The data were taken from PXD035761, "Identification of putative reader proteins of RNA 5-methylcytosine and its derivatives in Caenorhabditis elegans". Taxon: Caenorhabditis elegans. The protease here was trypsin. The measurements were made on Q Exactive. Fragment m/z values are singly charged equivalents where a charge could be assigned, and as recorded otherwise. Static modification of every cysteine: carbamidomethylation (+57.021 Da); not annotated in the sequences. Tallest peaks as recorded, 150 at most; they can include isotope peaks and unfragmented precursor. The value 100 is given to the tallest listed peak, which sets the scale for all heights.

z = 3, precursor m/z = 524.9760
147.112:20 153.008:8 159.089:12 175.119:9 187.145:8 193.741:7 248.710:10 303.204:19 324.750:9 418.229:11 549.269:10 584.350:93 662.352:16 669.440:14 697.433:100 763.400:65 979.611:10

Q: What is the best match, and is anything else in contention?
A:
* RIVSQLLTLMDGVK | near certain

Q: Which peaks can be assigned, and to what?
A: 147.112 -> y1, 303.204 -> y3, 418.229 -> y4, 549.269 -> y5, 584.350 -> b5, 662.352 -> y6, 669.440 -> a6, 697.433 -> b6, 763.400 -> y7